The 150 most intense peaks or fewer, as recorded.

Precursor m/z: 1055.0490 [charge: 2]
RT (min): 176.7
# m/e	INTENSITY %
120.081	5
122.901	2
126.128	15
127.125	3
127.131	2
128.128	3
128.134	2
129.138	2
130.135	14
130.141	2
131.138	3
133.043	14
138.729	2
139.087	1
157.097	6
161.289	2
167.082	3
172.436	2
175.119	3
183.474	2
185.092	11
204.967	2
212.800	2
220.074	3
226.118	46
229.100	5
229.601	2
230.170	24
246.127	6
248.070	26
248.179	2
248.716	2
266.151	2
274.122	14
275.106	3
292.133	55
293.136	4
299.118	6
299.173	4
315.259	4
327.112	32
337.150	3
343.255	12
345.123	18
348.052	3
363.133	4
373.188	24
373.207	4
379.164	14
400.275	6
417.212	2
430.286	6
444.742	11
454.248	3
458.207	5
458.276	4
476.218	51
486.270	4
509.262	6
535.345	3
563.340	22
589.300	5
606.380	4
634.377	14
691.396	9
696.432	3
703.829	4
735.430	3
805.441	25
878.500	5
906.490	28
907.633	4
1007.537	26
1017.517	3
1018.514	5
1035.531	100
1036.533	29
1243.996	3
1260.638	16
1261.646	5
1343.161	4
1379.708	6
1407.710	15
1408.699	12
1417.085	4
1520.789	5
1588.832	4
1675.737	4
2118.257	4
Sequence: [+229.1629]-LGYAGNTEPQFIIPSC[+57.0215]I
Estimated confidence: 99%
Mods: a TMT 6/10/11-plex tag on the N-terminus and carbamidomethylation on C16; Elemental formula: C93[13C]4H150N21[15N]O28S; Monoisotopic mass: 2108.0815 Da; Explained intensity: 83%; Cleavages seen: 14 of 16; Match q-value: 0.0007; Specificity: one end was not made by the enzyme; Residues the ladder does not order: P9-Q10, C16-I17
Peak labels:
120.08 F immonium
126.13 tag reporter
127.13 tag reporter
127.13 tag reporter
128.13 tag reporter
128.13 tag reporter
129.14 tag reporter
130.14 tag reporter
130.14 tag reporter
131.14 tag reporter
133.04 C(cam) immonium
157.10 int. PS-CO
167.08 int. PS-H2O
185.09 int. PS
220.07 int. SC[+57.0215]-CO
226.12 int. PQ
230.17 whole tag
248.07 int. SC[+57.0215]
274.12 y(2)-H2O
292.13 y(2)
293.14 y(2) M+1
315.26 a(1)
327.11 int. PSC[+57.0215]-H2O
343.26 b(1)
345.12 int. PSC[+57.0215]
373.19 int. PQF
379.16 y(3)
400.28 b(2)
458.21 y(4)-H2O
476.22 y(4)
486.27 int. PQFI
535.35 a(3)
563.34 b(3)
589.30 y(5)
606.38 a(4)
634.38 b(4)
691.40 b(5)
805.44 b(6)
906.49 b(7)
1007.54 a(8)
1017.52 b(8)-H2O
1018.51 b(8)-NH3
1035.53 b(8)
1036.53 b(8) M+1
1260.64 b(10)
1261.65 b(10) M+1
1379.71 a(11)
1407.71 b(11)
1520.79 b(12)

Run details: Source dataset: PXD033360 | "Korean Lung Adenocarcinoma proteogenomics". Organism of origin: Homo sapiens. Experimental condition: material: lung tissue; clinical group: never-smoker lung adenocarcinoma without EGFR or ALK alteration; extract: tryptic peptides, high-pH reversed-phase fraction, global proteome; fraction: 5. The digesting enzyme was trypsin. Spectra were acquired by HCD fragmentation; the instrument was Q Exactive.